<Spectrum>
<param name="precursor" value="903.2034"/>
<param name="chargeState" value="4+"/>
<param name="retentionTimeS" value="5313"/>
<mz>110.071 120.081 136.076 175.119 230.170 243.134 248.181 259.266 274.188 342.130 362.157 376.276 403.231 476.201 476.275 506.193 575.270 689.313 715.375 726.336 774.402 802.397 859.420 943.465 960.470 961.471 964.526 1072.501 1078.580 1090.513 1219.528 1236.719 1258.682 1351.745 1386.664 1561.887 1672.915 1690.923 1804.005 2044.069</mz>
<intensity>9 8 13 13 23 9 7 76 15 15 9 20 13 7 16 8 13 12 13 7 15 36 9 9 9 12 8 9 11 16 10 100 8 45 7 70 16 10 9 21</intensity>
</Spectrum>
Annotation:
- Imm-H, 110.07
- Imm-F, 120.08
- y1, 175.12
- intact tag, 230.17
- y2, 274.19
- PED internal, 342.13
- b3, 362.16
- y3, 403.23
- b4, 476.20
- b5, 575.27
- b7, 689.31
- a8, 774.40
- b8, 802.40
- y8, 1236.72
- y12-NH3, 1672.92
Suggested sequence: SHHNVGGLPEDM(ox)QFELIEPLNTLFK(tmt)DEVR (prob. 90%)
Precursor mass error: -8.1 ppm; Share of listed intensity explained: 41%; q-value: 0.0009; Protein: GMP synthase [glutamine-hydrolyzing] (guaA, P29727); Location: 345-373; Order taken from the database: S1-H3, P9-N21, T22-D26

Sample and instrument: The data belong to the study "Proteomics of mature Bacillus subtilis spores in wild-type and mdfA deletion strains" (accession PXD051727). This sample is of Bacillus subtilis PY79 origin. The sample: strain: PY79; material: mature spores; extract: high pH reversed-phase peptide fraction; fraction: 2. Digestion protease: trypsin. Note that the instrument was Orbitrap Fusion.